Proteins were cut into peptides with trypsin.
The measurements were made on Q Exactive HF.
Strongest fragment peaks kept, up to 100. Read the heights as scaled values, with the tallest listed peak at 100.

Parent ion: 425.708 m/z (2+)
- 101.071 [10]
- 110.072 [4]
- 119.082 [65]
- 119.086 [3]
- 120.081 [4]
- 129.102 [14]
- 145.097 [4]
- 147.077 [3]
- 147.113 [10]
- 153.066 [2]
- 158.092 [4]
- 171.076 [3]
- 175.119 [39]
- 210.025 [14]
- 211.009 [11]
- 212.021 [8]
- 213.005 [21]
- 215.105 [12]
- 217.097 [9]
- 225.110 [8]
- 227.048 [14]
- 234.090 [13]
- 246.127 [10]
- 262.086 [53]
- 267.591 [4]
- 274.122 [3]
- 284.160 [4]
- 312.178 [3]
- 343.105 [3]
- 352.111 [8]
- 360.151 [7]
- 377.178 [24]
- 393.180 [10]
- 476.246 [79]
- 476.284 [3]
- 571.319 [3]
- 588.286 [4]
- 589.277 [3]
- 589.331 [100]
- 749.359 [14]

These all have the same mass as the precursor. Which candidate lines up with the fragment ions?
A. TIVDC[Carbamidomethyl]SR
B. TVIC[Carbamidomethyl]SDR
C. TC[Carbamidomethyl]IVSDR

TC[Carbamidomethyl]IVSDR, listed as C.

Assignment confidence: firm
Marked peaks: y_5 (589.331); y_4 (476.246); b_2 (262.086); y_1 (175.119); y_3 (377.178); y_6 (749.359); a_2 (234.090); int(C[Carbamidomethyl]I-CO) (246.127); y_3-NH3 (360.151); y_1-NH3 (158.092); int(C[Carbamidomethyl]I) (274.122); y_5-H2O (571.319)